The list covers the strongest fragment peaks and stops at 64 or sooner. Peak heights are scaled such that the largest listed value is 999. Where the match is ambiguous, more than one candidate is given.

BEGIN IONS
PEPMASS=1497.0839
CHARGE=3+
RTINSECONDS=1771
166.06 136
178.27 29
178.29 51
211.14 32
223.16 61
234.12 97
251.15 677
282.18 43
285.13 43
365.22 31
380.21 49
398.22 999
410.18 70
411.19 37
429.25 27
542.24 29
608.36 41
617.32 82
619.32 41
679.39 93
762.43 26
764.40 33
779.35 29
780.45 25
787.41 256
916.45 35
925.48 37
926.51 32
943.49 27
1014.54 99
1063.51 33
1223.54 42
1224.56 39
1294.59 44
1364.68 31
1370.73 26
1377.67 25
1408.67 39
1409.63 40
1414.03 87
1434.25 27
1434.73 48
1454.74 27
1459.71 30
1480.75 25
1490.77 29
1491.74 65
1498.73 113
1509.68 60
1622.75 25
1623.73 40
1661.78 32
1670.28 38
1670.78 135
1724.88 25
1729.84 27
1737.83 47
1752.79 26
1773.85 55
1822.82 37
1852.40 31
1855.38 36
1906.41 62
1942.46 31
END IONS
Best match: IHFPLATYAPVISAEKAYHEQ(deam)LSVAEITNAC(cam)FEPANQMVK [0.35] / IHFPLATYAPVISAEKAYHEQLSVAEITNAC(cam)FEPANQMVK picked at isotope +1 [0.35] / IHFPLATYAPVISAEKAYHEQLSVAEITN(deam)AC(cam)FEPANQMVK [0.05]
Measured neutral mass: 4488.230 Da
Labelled peaks for the first candidate:
211.14: int(PL)
223.16: a2
251.15: b2
282.18: int(PLA)
285.13: int(HF)
380.21: b3-H2O
398.22: b3
429.25: int(FPLA)
542.24: int(PANQM)
608.36: b5
619.32: y5
679.39: b6
762.43: b7-H2O
780.45: b7
787.41: y7
916.45: y8
925.48: b8-H2O
943.49: b8
1014.54: b9
1063.51: y9
1223.54: y10
1294.59: y11
1434.25: b26++
1490.77: b27++
1509.68: y13
1622.75: y14
1729.84: y31-NH3++
1773.85: y32++
1822.82: y16
1855.38: y33++

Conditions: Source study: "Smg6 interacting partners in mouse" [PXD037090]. The sample was sourced from Mus musculus. Experimental condition: material: chromatoid body from testis; genotype: Smg6 germ-cell conditional knockout (Ngn3-Cre); extract: DDX4 immunoprecipitation (chromatoid body isolation). The protease used was trypsin. The instrument in this experiment was LTQ Orbitrap Elite; ions were fragmented by HCD.